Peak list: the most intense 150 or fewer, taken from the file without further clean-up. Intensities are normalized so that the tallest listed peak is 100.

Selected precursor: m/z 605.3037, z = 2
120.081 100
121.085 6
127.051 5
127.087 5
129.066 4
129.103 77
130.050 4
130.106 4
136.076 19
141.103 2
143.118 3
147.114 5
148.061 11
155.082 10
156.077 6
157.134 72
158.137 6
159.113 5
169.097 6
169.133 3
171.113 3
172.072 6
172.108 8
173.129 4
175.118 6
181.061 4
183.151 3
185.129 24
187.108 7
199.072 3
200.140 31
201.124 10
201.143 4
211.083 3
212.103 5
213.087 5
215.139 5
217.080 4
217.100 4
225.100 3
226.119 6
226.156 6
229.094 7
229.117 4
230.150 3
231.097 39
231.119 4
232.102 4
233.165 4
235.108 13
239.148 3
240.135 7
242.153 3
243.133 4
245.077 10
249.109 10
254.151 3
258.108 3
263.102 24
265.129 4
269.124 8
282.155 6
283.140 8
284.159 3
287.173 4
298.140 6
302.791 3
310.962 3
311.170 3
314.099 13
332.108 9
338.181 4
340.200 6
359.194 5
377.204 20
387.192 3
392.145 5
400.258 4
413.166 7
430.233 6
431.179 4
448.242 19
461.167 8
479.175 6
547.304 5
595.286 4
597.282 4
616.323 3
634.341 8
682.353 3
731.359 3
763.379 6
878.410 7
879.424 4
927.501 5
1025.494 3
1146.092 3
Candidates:
1. ALFDESVAKTE (99%)
Formula: C53H84N12O20; Precursor error: +0.3 ppm; Share of listed intensity explained: 58%; Cleavages seen: 9 of 10; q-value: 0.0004; Protein match: Probable glucan endo-1,3-beta-glucosidase eglC (eglC, A1DJ47); Protein positions: 217-227; Observed mass: 1208.593 Da; Order taken from the database: A1-L2
Marked peaks: 120.081: imm. F; 157.134: a2+; 231.097: y2-H2O+; 200.140: int(AK); 263.102: int(FD); 185.129: b2+; 377.204: y3+; 448.242: y4+; 235.108: int(FD-CO); 314.099: int(DES-H2O); 148.061: y1+; 249.109: y2+; 245.077: int(DE); 332.108: int(DES); 634.341: y6+; 878.410: y8+; 187.108: int(SV); 121.085: imm. F iso1; 479.175: int(FDES); 169.097: int(SV-H2O); 763.379: y7+; 430.233: y4-H2O+; 158.137: a2+ iso1; 392.145: int(FDE); 159.113: int(SV-CO); 547.304: y5+; 359.194: y3-H2O+; 400.258: int(VAKT); 217.080: int(ES); 201.143: int(AK) iso1; 130.050: y1-H2O+; 232.102: y2-H2O+ iso1; 431.179: int(DESV); 616.323: y6-H2O+; 230.150: int(KT); 199.072: int(ES-H2O); 171.113: int(VA); 143.118: int(VA-CO)

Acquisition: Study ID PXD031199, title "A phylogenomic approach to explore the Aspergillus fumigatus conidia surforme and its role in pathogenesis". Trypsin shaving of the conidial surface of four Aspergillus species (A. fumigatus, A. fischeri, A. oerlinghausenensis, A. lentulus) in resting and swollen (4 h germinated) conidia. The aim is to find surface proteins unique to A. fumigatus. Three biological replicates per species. The sample: material: conidial surface peptides (trypsin shaving); medium: potato dextrose agar. Enzymatic digestion was performed using trypsin. Instrument: Q Exactive HF.